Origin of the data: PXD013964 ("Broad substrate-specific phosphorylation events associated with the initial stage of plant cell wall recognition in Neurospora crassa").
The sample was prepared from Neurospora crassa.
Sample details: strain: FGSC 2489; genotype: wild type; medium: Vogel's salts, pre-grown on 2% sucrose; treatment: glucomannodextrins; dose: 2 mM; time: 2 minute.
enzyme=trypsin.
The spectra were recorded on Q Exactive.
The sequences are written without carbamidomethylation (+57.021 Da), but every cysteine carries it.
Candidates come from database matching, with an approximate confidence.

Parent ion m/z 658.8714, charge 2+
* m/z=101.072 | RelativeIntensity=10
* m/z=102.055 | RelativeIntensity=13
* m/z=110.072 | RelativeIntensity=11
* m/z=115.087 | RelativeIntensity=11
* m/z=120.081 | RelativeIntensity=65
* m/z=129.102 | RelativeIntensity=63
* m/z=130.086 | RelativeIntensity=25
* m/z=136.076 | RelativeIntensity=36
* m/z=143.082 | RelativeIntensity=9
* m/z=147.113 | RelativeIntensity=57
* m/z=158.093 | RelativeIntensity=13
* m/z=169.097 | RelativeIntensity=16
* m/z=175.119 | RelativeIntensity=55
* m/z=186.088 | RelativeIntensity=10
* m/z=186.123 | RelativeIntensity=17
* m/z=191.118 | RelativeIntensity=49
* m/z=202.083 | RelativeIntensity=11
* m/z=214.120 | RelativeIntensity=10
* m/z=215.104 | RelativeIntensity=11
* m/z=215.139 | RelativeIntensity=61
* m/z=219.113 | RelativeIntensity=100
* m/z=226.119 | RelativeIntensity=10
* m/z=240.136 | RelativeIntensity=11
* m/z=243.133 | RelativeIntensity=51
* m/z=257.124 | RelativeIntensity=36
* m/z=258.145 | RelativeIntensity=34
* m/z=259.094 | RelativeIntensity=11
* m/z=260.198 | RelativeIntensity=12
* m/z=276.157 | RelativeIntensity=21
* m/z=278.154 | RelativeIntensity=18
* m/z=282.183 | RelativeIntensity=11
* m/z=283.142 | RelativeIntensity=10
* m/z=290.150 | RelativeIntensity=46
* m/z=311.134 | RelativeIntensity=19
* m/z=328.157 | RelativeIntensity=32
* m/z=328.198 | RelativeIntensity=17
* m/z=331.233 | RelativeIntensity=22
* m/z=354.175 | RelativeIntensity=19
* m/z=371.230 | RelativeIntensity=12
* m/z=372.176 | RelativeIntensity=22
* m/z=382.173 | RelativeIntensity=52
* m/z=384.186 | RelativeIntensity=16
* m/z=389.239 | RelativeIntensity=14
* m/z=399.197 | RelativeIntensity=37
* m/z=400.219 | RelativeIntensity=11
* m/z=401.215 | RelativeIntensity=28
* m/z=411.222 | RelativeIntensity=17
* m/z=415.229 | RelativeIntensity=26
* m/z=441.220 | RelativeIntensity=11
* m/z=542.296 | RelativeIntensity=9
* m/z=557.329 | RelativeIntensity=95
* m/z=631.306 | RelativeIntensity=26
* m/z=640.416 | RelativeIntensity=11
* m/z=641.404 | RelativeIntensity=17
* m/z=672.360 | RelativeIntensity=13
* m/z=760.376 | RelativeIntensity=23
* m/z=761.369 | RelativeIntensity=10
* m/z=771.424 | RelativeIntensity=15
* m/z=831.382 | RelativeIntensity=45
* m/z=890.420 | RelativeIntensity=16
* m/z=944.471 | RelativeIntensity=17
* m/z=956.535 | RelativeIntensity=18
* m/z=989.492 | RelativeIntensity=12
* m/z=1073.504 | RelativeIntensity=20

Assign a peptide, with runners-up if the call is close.
FAAAGKVDPALEK, probability 90%

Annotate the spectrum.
{"y1": 147.11, "y2": 276.16, "y3": 389.24, "y5": 557.33, "y6": 672.36, "y7": 771.42, "y9": 956.54, "b2": 219.11, "b3": 290.15, "y1-H2O": 129.10, "y1-NH3": 130.09, "y2-H2O": 258.15, "y3-H2O": 371.23, "a2": 191.12, "int AAA": 214.12, "int PAL": 282.18, "int AAGK": 328.20, "int GKVD": 400.22, "int PALE": 411.22, "immonium E": 102.06, "immonium F": 120.08}

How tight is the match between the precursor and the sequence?
The error is +11.1 ppm relative to the theoretical m/z of 658.8641.